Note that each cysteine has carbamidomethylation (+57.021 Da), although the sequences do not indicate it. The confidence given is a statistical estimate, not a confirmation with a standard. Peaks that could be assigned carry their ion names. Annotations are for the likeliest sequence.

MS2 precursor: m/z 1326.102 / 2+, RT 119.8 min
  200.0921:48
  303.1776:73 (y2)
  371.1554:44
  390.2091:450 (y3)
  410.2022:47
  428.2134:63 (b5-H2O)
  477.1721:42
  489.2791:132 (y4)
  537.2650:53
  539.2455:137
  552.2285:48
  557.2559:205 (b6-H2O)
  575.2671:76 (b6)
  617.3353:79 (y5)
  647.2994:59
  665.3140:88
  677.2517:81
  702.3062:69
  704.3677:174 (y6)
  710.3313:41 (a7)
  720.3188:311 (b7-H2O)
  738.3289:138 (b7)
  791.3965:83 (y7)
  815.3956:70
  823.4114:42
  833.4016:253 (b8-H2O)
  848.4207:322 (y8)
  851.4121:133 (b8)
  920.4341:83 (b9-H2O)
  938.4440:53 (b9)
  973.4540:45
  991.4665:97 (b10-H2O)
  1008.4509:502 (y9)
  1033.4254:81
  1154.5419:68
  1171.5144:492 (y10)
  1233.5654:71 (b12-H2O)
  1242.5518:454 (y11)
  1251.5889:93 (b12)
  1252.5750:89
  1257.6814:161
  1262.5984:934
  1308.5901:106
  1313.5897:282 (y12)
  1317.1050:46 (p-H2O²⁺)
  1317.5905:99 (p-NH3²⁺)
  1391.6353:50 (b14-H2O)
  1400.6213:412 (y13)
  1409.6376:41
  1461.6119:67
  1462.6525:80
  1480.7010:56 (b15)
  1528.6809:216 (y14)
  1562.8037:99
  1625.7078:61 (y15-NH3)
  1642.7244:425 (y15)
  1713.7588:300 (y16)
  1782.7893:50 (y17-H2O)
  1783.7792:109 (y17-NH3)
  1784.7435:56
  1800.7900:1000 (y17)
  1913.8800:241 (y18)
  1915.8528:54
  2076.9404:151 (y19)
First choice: SVTGTEYISANQSAAYCGSSQVSQR [0.99]
Elemental formula: C108H171N33O43S | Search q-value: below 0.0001 | Order not shown by the fragments: S1-E6, Q24-R25

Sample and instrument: Experimental condition: organism: Synechococcus; treatment: uninfected. Enzymatic digestion was performed using trypsin. MS instrument: Q Exactive | fragmentation: HCD.